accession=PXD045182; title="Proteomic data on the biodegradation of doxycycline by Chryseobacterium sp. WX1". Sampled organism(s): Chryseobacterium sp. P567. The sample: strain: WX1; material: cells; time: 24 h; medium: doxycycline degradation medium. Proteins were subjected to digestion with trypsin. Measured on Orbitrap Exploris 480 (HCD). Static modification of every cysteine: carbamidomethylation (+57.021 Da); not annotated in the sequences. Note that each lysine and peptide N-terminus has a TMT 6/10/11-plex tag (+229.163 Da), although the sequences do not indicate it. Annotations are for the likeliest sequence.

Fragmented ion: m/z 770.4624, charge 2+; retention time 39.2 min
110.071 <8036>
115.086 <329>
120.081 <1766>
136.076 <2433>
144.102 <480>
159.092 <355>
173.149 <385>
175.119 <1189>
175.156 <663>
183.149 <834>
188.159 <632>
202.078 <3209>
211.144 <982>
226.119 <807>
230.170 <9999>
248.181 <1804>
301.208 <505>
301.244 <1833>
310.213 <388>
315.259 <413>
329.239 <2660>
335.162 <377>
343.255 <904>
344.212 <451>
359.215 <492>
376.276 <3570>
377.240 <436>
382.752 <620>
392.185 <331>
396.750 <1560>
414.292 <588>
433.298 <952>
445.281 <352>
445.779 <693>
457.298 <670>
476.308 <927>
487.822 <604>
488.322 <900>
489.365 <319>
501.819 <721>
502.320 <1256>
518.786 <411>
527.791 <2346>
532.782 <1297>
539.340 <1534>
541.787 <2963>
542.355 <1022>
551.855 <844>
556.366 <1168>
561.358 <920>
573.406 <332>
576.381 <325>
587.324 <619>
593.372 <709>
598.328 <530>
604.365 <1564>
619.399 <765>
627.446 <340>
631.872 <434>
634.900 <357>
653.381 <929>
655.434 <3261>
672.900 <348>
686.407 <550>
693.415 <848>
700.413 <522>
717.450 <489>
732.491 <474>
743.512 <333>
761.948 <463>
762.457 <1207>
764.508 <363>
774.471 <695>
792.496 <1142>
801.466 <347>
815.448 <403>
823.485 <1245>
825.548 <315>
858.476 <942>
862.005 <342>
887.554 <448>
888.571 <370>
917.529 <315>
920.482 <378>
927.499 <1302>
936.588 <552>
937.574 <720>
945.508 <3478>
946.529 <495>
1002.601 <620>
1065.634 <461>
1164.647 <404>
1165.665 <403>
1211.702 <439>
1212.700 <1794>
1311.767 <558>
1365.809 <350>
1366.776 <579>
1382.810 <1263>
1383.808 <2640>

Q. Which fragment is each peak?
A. y1 376.28, y2 539.34, y3 653.38, y5 823.49, y8 1211.70, b1 329.24, b2 476.31, b3 604.37, b4 717.45, b5 774.47, b6 887.55, a1 301.24, precursor-NH3²⁺ 761.95, imm(F) 120.08, imm(Y) 136.08, intact tag 230.17

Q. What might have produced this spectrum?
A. {"VFQLGLNYK": "90%"}

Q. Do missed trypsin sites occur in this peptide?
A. None present.

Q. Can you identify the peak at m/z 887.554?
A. The m/z 887.554 peak is b6, meaning the first 6 residues (VFQLGL), charge 1+.

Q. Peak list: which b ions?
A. b1, b2, b3, b4, b5 and b6.